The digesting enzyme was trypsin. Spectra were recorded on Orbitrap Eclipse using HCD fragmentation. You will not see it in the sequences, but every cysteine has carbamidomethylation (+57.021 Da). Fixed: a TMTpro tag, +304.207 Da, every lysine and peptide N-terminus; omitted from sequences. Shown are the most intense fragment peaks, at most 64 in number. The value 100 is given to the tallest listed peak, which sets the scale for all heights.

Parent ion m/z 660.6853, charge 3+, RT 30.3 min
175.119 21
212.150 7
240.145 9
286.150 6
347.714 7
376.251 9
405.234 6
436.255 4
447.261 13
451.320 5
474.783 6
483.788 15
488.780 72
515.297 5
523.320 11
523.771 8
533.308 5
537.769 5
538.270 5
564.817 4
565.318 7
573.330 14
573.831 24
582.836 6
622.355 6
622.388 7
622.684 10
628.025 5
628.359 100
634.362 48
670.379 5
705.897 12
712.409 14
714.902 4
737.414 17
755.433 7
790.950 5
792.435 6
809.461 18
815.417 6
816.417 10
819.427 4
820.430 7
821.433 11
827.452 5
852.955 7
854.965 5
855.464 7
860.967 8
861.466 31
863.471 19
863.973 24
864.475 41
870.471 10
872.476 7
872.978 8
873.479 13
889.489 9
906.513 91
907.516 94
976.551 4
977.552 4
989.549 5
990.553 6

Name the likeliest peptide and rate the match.
AFVDRT[Phospho]PPPAAVAQR
P(correct): 99%

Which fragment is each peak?
y1 175.119 | y2-NH3 286.150 | b1 376.251 | y8++ 405.234 | int(PPAAV) 436.255 | b5++ 447.261 | b6-H3PO4++ 488.780 | b2 523.320 | int(PPPAAV) 533.308 | b6++ 537.769 | b6++ M+1 538.270 | y11-H3PO4++ 573.330 | b3 622.388 | precursor-H3PO4+++ 628.025 | b9-H3PO4++ 634.362 | y7 712.409 | b4 737.414 | y8-NH3 792.435 | y8 809.461 | y9-NH3 889.489 | y9 906.513 | y9 M+1 907.516 | b6-H3PO4 976.551 | b6-H3PO4 M+1 977.552 | y10-H3PO4 989.549 | y10-H3PO4 M+1 990.553

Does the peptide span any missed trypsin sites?
1 skipped, after R5.

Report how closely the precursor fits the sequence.
Theoretical m/z = 660.6844, thus error = +1.3 ppm.

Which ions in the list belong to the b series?
b1, b2, b3, b4, b5 and b6.